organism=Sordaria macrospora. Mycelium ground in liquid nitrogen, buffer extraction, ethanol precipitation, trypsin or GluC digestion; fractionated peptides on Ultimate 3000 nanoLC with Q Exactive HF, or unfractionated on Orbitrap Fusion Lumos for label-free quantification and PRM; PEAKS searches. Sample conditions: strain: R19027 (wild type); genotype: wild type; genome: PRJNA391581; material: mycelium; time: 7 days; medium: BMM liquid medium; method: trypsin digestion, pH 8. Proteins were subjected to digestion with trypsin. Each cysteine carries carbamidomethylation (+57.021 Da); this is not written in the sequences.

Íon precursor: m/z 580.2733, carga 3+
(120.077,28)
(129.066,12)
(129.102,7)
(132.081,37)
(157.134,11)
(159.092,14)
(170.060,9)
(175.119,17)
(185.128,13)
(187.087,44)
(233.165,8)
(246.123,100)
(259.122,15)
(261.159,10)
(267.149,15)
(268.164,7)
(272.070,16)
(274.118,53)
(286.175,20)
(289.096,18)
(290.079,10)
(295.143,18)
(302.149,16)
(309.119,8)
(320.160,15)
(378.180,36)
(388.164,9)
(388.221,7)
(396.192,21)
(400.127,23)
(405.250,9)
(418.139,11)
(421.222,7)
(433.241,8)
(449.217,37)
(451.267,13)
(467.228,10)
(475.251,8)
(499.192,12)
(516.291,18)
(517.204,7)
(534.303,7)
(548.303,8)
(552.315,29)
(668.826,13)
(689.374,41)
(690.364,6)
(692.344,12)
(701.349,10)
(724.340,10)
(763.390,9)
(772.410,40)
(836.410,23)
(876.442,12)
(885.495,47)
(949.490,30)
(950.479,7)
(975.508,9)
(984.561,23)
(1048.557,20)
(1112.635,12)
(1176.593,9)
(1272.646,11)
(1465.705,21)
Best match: SWECQVLM[+15.9949]HTYLR
Assignment confidence: 99%
Next best: none
Chemical formula: C76H115N21O22S2; Calculated mass: 1737.7967 Da; Explained intensity: 49%; Cleavages seen: 9 of 12; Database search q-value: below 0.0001; Protein match: Glucose-6-phosphate 1-epimerase (SMACR_04833, A0A8S8ZRA4)
Fragment annotation:
(120.077,28) ?
(129.066,12) ?
(129.102,7) ?
(132.081,37) ?
(157.134,11) ?
(159.092,14) imm W
(170.060,9) ?
(175.119,17) y1
(185.128,13) ?
(187.087,44) ?
(233.165,8) ?
(246.123,100) a2
(259.122,15) ?
(261.159,10) ?
(267.149,15) ?
(268.164,7) ?
(272.070,16) ?
(274.118,53) b2
(286.175,20) ?
(289.096,18) ?
(290.079,10) ?
(295.143,18) ?
(302.149,16) ?
(309.119,8) ?
(320.160,15) ?
(378.180,36) ?
(388.164,9) internal CQV
(388.221,7) ?
(396.192,21) ?
(400.127,23) internal ECQ-H2O
(405.250,9) ?
(418.139,11) internal ECQ
(421.222,7) ?
(433.241,8) ?
(449.217,37) ?
(451.267,13) y3
(467.228,10) ?
(475.251,8) y7^2
(499.192,12) ?
(516.291,18) ?
(517.204,7) internal ECQV
(534.303,7) y4-H2O
(548.303,8) ?
(552.315,29) y4
(668.826,13) y10^2
(689.374,41) y5
(690.364,6) ?
(692.344,12) ?
(701.349,10) ?
(724.340,10) y11-H2O^2
(763.390,9) ?
(772.410,40) y6-CH4SO
(836.410,23) y6
(876.442,12) ?
(885.495,47) y7-CH4SO
(949.490,30) y7
(950.479,7) ?
(975.508,9) ?
(984.561,23) y8-CH4SO
(1048.557,20) y8
(1112.635,12) ?
(1176.593,9) ?
(1272.646,11) y10-CH4SO
(1465.705,21) y11